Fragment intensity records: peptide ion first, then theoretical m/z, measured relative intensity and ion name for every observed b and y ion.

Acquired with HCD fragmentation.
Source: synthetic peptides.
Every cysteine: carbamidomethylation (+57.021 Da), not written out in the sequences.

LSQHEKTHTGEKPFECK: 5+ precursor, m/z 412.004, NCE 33
{147.113, 32} [y1]
{201.123, 6} [b2]
{307.143, 100} [y2]
{340.657, 90} [y5(2+)]
{404.705, 12} [y6(2+)]
{411.529, 6} [y10(3+)]
{436.186, 31} [y3]
{469.226, 22} [y7(2+)]
{487.910, 8} [y12(3+)]
{497.737, 23} [y8(2+)]
{530.924, 9} [y13(3+)]
{548.261, 53} [y9(2+)]
{576.611, 85} [y14(3+)]
{583.254, 64} [y4]
{616.790, 9} [y10(2+)]
{680.307, 96} [y5]
{731.361, 8} [y12(2+)]
{795.883, 11} [y13(2+)]
{808.402, 15} [y6]
{994.466, 9} [y8]
{1095.514, 7} [y9]

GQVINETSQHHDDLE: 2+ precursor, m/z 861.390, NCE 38
{148.060, 2} [y1]
{186.087, 100} [b2]
{261.145, 2} [y2]
{285.156, 34} [b3]
{398.240, 1} [b4]
{628.257, 16} [y5]
{641.325, 1} [b6]
{662.774, 1} [y11(2+)]
{719.316, 1} [y12(2+)]
{765.316, 11} [y6]
{893.375, 1} [y7]
{980.407, 4} [y8]
{1081.454, 5} [y9]
{1210.497, 2} [y10]
{1324.540, 5} [y11]
{1437.624, 3} [y12]
{1536.693, 1} [y13]

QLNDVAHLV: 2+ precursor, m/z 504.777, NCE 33
{118.086, 40} [y1]
{231.170, 37} [y2]
{242.150, 22} [b2]
{368.229, 100} [y3]
{389.696, 7} [b7(2+)]
{439.266, 92} [y4]
{446.238, 23} [b8(2+)]
{538.335, 48} [y5]
{653.362, 44} [y6]
{767.405, 74} [y7]
{778.384, 15} [b7]
{880.489, 16} [y8]

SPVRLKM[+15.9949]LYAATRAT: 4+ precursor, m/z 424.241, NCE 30
{120.066, 13} [y1]
{185.092, 9} [b2]
{191.103, 1} [y2]
{224.629, 3} [y4(2+)]
{260.148, 6} [y5(2+)]
{276.830, 2} [b7(3+)]
{347.204, 14} [y3]
{368.879, 2} [b9(3+)]
{377.198, 1} [y7(2+)]
{414.742, 7} [b7(2+)]
{440.262, 5} [b4]
{448.251, 81} [y4]
{471.284, 19} [b8(2+)]
{503.957, 2} [y13(3+)]
{519.289, 100} [y5]
{536.308, 7} [y14(3+)]
{552.815, 13} [b9(2+)]
{588.334, 4} [b10(2+)]
{590.326, 78} [y6]
{681.441, 12} [b6]
{753.389, 6} [y7]

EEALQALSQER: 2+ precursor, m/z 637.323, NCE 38
{175.119, 29} [y1]
{259.092, 40} [b2]
{304.162, 8} [y2]
{330.130, 31} [b3]
{432.220, 9} [y3]
{443.214, 1} [b4]
{519.252, 50} [y4]
{632.336, 52} [y5]
{703.373, 100} [y6]
{831.432, 84} [y7]
{944.516, 27} [y8]
{1015.553, 26} [y9]
{1144.596, 1} [y10]